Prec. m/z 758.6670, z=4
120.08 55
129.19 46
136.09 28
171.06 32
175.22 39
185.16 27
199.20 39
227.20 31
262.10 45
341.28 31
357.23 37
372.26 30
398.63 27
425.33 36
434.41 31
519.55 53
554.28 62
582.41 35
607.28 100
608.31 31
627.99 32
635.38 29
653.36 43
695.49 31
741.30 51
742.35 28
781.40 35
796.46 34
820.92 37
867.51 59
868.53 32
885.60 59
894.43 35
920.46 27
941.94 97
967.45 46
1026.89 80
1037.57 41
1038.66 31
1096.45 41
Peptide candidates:
* (ac)-KAVVAAVDALGLLEEIKPHDLTVPYGDR 45%
* another sequence or form 55%
Observed mass: 3030.639 Da
Peak labels:
136.09  imm Y
171.06  b1 or b3^2
175.22  y1
341.28  b3 or b7^2
398.63  b8^2
434.41  b9^2
519.55  b11^2
582.41  b6
607.28  y5
608.31  y5 13C
635.38  y11^2
796.46  b8
820.92  y14^2
867.51  b9
868.53  b9 13C
920.46  y8
941.94  y16^2
1026.89  y18^2
1037.57  b11
1038.66  b11 13C

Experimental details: Sample conditions: organism: Salmonella enterica serovar Typhimurium; material: cells; medium: M9CA medium with glucose. The peptides result from digestion with trypsin. Instrument of acquisition: Orbitrap Fusion Lumos. Fragment masses are of low resolution, good to about 0.5 m/z.